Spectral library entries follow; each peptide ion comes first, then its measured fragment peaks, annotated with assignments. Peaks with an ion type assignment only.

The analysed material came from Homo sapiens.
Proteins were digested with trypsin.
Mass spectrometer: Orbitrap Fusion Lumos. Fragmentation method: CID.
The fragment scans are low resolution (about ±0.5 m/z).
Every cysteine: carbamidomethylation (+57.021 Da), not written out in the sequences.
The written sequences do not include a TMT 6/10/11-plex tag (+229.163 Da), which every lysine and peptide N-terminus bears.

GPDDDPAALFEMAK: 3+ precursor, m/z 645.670
1357.73 = 1 b11+;
1228.76 = 3 b10+;
1082.57 = 4 b9+ M+1;
1081.64 = 24 b9+;
969.51 = 2 b8+ M+1;
968.54 = 20 b8+;
897.56 = 3 b7+;
854.56 = 11 y5+;
780.54 = 100 b13++;
745.01 = 69 b12++;
729.44 = 2 b5+;
708.44 = 2 y4+ M+1;
707.49 = 26 y4+;
689.46 = 5 y4-H2O+;
679.45 = 90 b11++;
614.92 = 55 b10++;
579.33 = 2 y3+ M+1;
578.45 = 37 y3+;
560.41 = 5 y3-H2O+;
541.35 = 55 b9++;
484.84 = 19 b8++;
449.35 = 4 b7++;
448.41 = 3 y2+ M+1;
447.42 = 60 y2+;
429.35 = 5 y2-H2O+;
427.87 = 6 y5++;
377.25 = 2 y1+ M+1;
376.37 = 68 y1+
Estimated probability: 99%

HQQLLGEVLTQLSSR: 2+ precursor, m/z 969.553
1589.97 = 13 b12+;
1572.86 = 10 y14+ M+1;
1571.96 = 59 y14+;
1554.89 = 19 y14-NH3+;
1553.96 = 10 y14-H2O+;
1476.93 = 11 b11+;
1443.90 = 48 y13+;
1426.84 = 12 y13-NH3+;
1348.84 = 9 b10+;
1330.83 = 12 b10-H2O+;
1315.86 = 42 y12+;
1247.82 = 31 b9+;
1202.76 = 70 y11+;
1134.74 = 39 b8+;
1090.60 = 11 y10+ M+1;
1089.70 = 100 y10+;
1035.65 = 42 b7+;
1032.59 = 15 y9+;
960.77 = 40 precursor-H2O++;
906.70 = 17 b6+;
903.59 = 43 y8+;
849.61 = 57 b5+;
804.56 = 30 y7+;
736.56 = 56 b4+;
708.53 = 18 a4+;
691.42 = 23 y6+;
623.43 = 42 b3+;
567.99 = 13 b8++;
495.31 = 21 b2+;
367.27 = 18 b1+
Estimated probability: 99%

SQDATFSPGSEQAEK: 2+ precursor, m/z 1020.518
1664.88 = 20 b14+;
1595.88 = 8 y13+;
1535.88 = 8 b13+;
1482.01 = 9 y12+ M+1;
1480.86 = 75 y12+;
1464.77 = 9 b12+;
1462.81 = 8 y12-H2O+;
1409.86 = 25 y11+;
1336.73 = 18 b11+;
1309.76 = 4 y10+ M+1;
1308.76 = 32 y10+;
1207.58 = 6 b10+;
1161.74 = 54 y9+;
1143.69 = 6 y9-H2O+;
1075.64 = 6 y8+ M+1;
1074.71 = 100 y8+;
1011.64 = 24 precursor-H2O++;
977.60 = 12 y7+;
967.46 = 7 b7+ M+1;
966.58 = 60 b7+;
948.61 = 23 b7-H2O+;
920.56 = 6 y6+;
879.48 = 41 b6+;
861.50 = 11 b6-H2O+;
851.52 = 6 a6+;
833.47 = 5 y5+;
732.48 = 32 b5+;
704.48 = 20 y4+;
687.50 = 5 y4-NH3+;
686.50 = 5 y4-H2O+;
631.39 = 13 b4+;
576.39 = 10 y3+;
560.29 = 65 b3+;
505.41 = 4 y2+;
445.31 = 6 b2+;
376.27 = 15 y1+
Estimated probability: 99%

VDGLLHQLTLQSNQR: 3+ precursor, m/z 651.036
959.63 = 18 y8+;
864.61 = 9 b6+;
846.57 = 29 y7+ or b6-H2O+;
745.55 = 17 y6+;
727.55 = 36 b5+;
724.86 = 12 b11++;
632.39 = 22 y5+;
615.41 = 13 y5-NH3+;
612.78 = 48 y10++;
553.77 = 47 b8++;
544.67 = 8 y9++ or b8-H2O++;
504.35 = 17 y4+;
497.23 = 100 b7++;
444.34 = 12 b2+
Estimated probability: 99%